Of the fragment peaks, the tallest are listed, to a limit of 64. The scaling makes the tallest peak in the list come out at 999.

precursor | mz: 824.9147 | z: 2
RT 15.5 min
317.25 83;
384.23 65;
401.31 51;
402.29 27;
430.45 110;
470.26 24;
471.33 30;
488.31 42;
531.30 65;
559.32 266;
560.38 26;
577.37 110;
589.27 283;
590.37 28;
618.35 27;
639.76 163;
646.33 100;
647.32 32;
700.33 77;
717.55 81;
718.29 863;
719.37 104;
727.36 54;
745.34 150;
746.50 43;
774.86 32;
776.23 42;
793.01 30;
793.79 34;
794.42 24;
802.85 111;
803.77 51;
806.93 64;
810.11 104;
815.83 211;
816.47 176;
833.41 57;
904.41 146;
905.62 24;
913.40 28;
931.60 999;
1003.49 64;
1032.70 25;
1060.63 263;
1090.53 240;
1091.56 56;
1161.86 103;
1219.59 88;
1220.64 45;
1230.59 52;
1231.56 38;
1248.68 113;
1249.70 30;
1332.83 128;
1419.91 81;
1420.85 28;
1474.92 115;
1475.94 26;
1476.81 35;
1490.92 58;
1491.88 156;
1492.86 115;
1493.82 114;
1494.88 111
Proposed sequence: (tmt)-SLESVADETSPER
Confidence in the match: secure
Competing matches: none close
Precursor error: -0.4 ppm
Matched intensity: 75%
Protein: Biotin--protein ligase (HLCS, P50747)
Protein positions: 138-150
Protein's organism: Homo sapiens
Precursor neutral mass: 1647.815 Da
Cleavage: one end was not made by the enzyme
Labelled peaks:
317.25,b1
384.23,y3-NH3
401.31,y3
430.45,b2
470.26,y4-H2O
471.33,y4-NH3
488.31,y4
531.30,a3
559.32,b3
560.38,b3 iso1
589.27,y5
590.37,y5 iso1
618.35,a4
646.33,b4
647.32,b4 iso1
700.33,y6-H2O
717.55,a5
718.29,y6
719.37,y6 iso1
727.36,b5-H2O
745.34,b5
746.50,b5 iso1
815.83,precursor-H2O++
833.41,y7
904.41,y8
913.40,b7-H2O
931.60,b7
1003.49,y9
1060.63,b8
1090.53,y10
1091.56,y10 iso1
1161.86,b9
1219.59,y11
1230.59,b10-H2O
1231.56,b10-H2O iso1
1248.68,b10
1249.70,b10 iso1
1332.83,y12
1474.92,b12
1475.94,b12 iso1

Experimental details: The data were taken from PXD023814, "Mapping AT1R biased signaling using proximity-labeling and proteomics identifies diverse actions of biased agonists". The sample was taken from Homo sapiens. Recorded for this sample: material: cells (streptavidin-enriched proximity-labeled proteins); genotype: doxycycline-inducible AT1R-APEX overexpression; extract: biotin-streptavidin enrichment; method: TMT multiplexed labeling, Orbitrap. The sample was digested using trypsin. Fragment ions were generated by CID. Fragment tolerance: 0.5 m/z.